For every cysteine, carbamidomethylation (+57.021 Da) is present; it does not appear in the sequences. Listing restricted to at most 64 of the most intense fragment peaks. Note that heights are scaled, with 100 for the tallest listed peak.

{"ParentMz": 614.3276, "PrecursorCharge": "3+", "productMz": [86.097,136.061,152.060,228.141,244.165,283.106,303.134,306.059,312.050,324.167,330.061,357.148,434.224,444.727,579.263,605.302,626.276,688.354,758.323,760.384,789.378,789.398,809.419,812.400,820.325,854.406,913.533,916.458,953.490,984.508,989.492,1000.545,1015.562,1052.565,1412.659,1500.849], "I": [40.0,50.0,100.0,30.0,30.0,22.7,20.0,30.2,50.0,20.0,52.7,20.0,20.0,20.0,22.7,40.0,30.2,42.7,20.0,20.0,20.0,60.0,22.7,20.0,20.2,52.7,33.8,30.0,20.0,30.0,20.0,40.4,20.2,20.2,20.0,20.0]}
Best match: LAHAMGAHVVAFTTSEAK (very likely, 90%)
PTMs: none
Theoretical neutral mass: 1839.9302 Da
Precursor mass error: +16.7 ppm
Backbone bonds with an ion: 5 of 17
Protein match: Aldehyde reductase YahK (yahK, P75691)
Observed mass: 1839.961 Da
Stretches of unproven order: L1-H3, A4-H8, V10-T14, S15-E16, A17-K18
Peak identities: 434.224 y4, 953.490 y9, 1052.565 y10, 760.384 y15^2, 789.378 b8, 444.727 b9^2, 812.400 b16^2, 86.097 immonium L/I

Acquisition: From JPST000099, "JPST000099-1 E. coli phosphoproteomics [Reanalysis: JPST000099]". The sample under study is from Escherichia coli. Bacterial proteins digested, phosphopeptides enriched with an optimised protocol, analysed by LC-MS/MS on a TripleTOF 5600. Sample conditions: extract: phosphopeptide enrichment. Enzymatic digestion was performed using trypsin. Source instrument: TripleTOF 5600.